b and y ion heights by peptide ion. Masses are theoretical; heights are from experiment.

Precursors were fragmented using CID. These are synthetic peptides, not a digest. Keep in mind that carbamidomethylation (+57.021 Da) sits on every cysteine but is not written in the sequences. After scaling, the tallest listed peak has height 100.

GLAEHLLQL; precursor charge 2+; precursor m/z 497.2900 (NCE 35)
* (171.113 2) = b2+
* (242.150 16) = b3+
* (260.160 18) = y2+
* (367.713 3) = b7++
* (373.245 2) = y3+
* (376.719 3) = y6++
* (412.237 3) = y7++
* (431.743 100) = b8++
* (508.251 1) = b5+
* (621.336 3) = b6+
* (623.388 2) = y5+
* (734.420 46) = b7+
* (752.430 1) = y6+
* (823.467 6) = y7+
* (862.478 25) = b8+

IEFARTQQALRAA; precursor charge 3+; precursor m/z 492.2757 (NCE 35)
* (161.092 8) = y2+
* (215.642 6) = y4++
* (243.134 2) = b2+
* (251.161 2) = y5++
* (309.174 4) = b5++
* (315.190 8) = y6++
* (317.193 23) = y3+
* (359.698 34) = b6++
* (379.219 11) = y7++
* (390.202 3) = b3+
* (423.727 24) = b7++
* (429.743 12) = y8++
* (430.277 73) = y4+
* (461.239 20) = b4+
* (501.314 50) = y5+
* (507.794 1) = y9++
* (523.275 73) = b9++
* (543.312 2) = y10++
* (579.817 19) = b10++
* (616.847 5) = y11++
* (617.341 34) = b5+
* (629.373 66) = y6+
* (657.867 97) = b11++
* (681.368 3) = y12++
* (693.386 100) = b12++
* (718.388 19) = b6+
* (757.432 5) = y7+
* (846.447 9) = b7+

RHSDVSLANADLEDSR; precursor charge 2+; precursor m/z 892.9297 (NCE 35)
* (262.151 24) = y2+
* (294.167 1) = b2+
* (377.178 7) = y3+
* (381.199 2) = b3+
* (496.226 60) = b4+
* (506.221 1) = y4+
* (526.268 2) = b10++
* (583.781 3) = b11++
* (595.295 5) = b5+
* (619.305 80) = y5+
* (640.323 1) = b12++
* (682.327 2) = b6+
* (704.844 2) = b13++
* (734.332 4) = y6+
* (746.350 2) = y14++
* (762.358 2) = b14++
* (795.411 5) = b7+
* (805.369 9) = y7+
* (814.879 8) = y15++
* (866.448 11) = b8+
* (919.412 4) = y8+
* (980.491 5) = b9+
* (990.449 7) = y9+
* (1051.528 6) = b10+
* (1103.533 4) = y10+
* (1166.555 100) = b11+
* (1190.565 9) = y11+
* (1279.639 4) = b12+
* (1289.633 80) = y12+
* (1404.660 4) = y13+
* (1408.682 12) = b13+
* (1491.692 8) = y14+
* (1523.708 99) = b14+
* (1610.740 3) = b15+
* (1628.751 13) = y15+

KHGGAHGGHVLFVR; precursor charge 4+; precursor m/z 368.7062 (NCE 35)
* (175.119 1) = y1+
* (267.674 2) = y4++
* (274.187 2) = y2+
* (280.472 1) = b9+++
* (294.654 2) = b6++
* (313.495 2) = b10+++
* (317.208 2) = y5++
* (341.195 2) = y9+++
* (351.675 7) = b8++
* (385.737 1) = y6++
* (402.888 7) = y12+++
* (420.205 10) = b9++
* (421.256 16) = y3+
* (442.759 6) = y8++
* (448.574 100) = y13+++
* (469.739 6) = b10++
* (534.340 6) = y4+
* (603.828 2) = y12++

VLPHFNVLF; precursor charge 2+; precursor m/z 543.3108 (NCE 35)
* (166.086 20) = y1+
* (213.160 10) = b2+
* (279.170 21) = y2+
* (354.695 2) = b6++
* (378.239 2) = y3+
* (404.229 23) = b7++
* (437.235 4) = y7++
* (447.271 72) = b4+
* (460.771 100) = b8++
* (493.777 1) = y8++
* (594.340 1) = b5+
* (639.350 2) = y5+
* (708.383 10) = b6+
* (807.451 72) = b7+
* (873.462 32) = y7+
* (920.535 83) = b8+

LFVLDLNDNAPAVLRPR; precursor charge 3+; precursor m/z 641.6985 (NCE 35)
* (261.160 14) = b2+
* (360.228 11) = b3+
* (404.761 2) = y7++
* (473.312 4) = b4+
* (497.301 5) = y9++
* (554.815 23) = y10++
* (588.339 4) = b5+
* (611.836 19) = y11++
* (668.378 16) = y12++
* (701.423 3) = b6+
* (725.892 57) = y13++
* (782.434 43) = y14++
* (831.968 100) = y15++
* (905.502 6) = y16++

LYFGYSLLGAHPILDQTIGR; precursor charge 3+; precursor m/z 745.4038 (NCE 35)
* (277.155 6) = b2+
* (424.223 2) = b3+
* (506.793 3) = y9++
* (575.322 4) = y10++
* (610.841 2) = y11++
* (611.816 2) = b11++
* (639.352 18) = y12++
* (644.308 2) = b5+
* (695.894 10) = y13++
* (731.340 1) = b6+
* (752.436 2) = y14++
* (795.952 17) = y15++
* (844.424 2) = b7+
* (877.483 9) = y16++
* (905.994 30) = y17++
* (957.508 3) = b8+
* (979.528 100) = y18++
* (1012.579 3) = y9+
* (1061.060 5) = y19++

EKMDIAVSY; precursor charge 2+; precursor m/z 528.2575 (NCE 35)
* (182.081 26) = y1+
* (258.145 2) = b2+
* (269.113 100) = y2+
* (368.182 12) = y3+
* (437.721 14) = b8++
* (439.219 25) = y4+
* (463.736 1) = y8++
* (504.212 2) = b4+
* (552.303 3) = y5+
* (617.296 15) = b5+
* (667.330 1) = y6+
* (688.333 7) = b6+
* (787.402 53) = b7+
* (798.370 4) = y7+
* (874.434 18) = b8+

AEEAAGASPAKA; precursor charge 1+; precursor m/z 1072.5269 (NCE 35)
* (330.130 7) = b3+
* (386.240 89) = y4+
* (472.204 15) = b5+
* (473.272 66) = y5+
* (529.225 7) = b6+
* (544.309 17) = y6+
* (600.262 15) = b7+
* (601.330 59) = y7+
* (672.367 60) = y8+
* (687.294 41) = b8+
* (743.405 59) = y9+
* (784.347 19) = b9+
* (855.384 20) = b10+
* (872.447 100) = y10+
* (983.479 31) = b11+
* (1001.490 45) = y11+